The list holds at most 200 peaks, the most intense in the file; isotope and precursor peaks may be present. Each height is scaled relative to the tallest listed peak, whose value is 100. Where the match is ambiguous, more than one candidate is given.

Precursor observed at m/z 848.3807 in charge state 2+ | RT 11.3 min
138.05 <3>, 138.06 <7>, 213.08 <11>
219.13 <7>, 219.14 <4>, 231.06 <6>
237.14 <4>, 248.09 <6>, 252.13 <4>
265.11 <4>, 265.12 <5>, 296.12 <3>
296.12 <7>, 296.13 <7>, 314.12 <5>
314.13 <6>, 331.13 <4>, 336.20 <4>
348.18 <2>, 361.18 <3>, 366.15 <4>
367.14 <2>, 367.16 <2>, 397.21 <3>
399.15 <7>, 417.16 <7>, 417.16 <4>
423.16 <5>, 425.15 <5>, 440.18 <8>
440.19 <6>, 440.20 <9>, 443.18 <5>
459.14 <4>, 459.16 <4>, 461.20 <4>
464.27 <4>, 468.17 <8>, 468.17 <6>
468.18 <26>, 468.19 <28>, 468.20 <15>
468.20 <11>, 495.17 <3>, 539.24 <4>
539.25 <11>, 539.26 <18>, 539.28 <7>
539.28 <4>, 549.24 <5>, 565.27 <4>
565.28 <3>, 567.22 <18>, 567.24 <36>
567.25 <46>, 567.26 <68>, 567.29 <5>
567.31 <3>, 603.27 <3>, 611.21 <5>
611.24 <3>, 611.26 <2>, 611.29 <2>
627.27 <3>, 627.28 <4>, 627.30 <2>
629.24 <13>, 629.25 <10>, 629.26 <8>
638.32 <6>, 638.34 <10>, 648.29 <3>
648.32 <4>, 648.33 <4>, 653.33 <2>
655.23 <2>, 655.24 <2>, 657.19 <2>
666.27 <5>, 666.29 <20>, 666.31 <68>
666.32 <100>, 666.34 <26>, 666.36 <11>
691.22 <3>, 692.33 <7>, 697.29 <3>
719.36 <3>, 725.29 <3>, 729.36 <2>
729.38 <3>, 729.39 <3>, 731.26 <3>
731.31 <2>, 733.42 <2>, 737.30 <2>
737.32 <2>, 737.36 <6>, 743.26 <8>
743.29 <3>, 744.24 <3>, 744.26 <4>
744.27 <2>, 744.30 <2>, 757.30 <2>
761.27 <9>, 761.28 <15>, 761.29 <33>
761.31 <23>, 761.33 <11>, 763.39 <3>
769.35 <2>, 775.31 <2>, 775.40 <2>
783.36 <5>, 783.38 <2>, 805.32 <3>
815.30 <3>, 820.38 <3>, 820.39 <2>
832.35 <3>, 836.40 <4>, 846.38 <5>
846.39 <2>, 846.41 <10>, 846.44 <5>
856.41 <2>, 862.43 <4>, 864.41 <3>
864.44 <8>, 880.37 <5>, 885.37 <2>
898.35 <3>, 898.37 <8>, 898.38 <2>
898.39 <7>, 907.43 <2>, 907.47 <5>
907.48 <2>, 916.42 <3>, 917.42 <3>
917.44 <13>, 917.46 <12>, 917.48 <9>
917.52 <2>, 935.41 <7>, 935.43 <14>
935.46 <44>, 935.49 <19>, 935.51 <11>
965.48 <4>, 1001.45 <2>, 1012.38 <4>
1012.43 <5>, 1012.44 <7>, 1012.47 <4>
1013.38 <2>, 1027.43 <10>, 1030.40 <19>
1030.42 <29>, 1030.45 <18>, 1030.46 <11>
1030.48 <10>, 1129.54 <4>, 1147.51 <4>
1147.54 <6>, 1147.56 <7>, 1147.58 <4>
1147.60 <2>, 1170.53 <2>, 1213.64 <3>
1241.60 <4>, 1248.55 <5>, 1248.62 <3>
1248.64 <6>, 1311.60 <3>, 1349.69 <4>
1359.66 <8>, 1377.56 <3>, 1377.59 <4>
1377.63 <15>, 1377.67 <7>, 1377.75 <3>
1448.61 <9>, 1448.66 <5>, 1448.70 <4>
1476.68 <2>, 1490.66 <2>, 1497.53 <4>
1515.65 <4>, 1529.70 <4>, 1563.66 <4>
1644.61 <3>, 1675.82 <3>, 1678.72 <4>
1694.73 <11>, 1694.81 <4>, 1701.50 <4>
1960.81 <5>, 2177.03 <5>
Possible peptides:
1. SDQHVVPTAPDTEADN, very strong, 99%
Elemental formula: C69H106N20O30; Share of listed intensity explained: 32%; Bond coverage: 12 of 15; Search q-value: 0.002; Protein: Piezo-type mechanosensitive ion channel component 1 (PIEZO1, Q92508); Organism: Homo sapiens; Order taken from the database: S1-Q3, P10-D11
Labelled peaks: b6 (666.32), b5 (567.25), b9 (935.46), y7 (761.29), y10 (1030.42), b4 (468.18), a5 (539.26), b13 (1377.63), b9-H2O (917.44), internal PDTEAD (629.24), b8-H2O (846.41), y7-H2O (743.26), b8 (864.44), b13-H2O (1359.66), internal PDT-H2O (296.12), y2 (248.09), y2-NH3 (231.06), b11 (1147.54), a4 (440.19), internal PDT (314.13), a6 (638.32), b14 (1448.66), b12 (1248.55), y5 (549.24), internal PDTE (443.18), y10-H2O (1012.43), a9 (907.47), b6-H2O (648.32), internal DTEA (417.16), internal HVV (336.20), b3 (331.13), b15 (1563.66), b11-H2O²⁺ (565.27), internal QHVV (464.27), y7-H2O iso1 (744.26), y11 (1129.54), y7-NH3 (744.24), y8 (832.35), y8-NH3 (815.30), b7 (763.39), y14-NH3 (1476.68)

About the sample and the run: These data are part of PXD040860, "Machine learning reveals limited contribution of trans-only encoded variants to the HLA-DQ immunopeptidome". The sample originates from Homo sapiens. The sample: run type: fraction series; strain: IHW09031; material: HLA-homozygous B lymphoblastoid cells; medium: RPMI with 15% fetal bovine serum and sodium pyruvate; extract: HLA-DQ-bound peptides (SPVL3 antibody affinity eluate); fraction: RP-HPLC fraction 16. Note that the peptides were measured with no protease digestion. Instrument: TripleTOF 5600.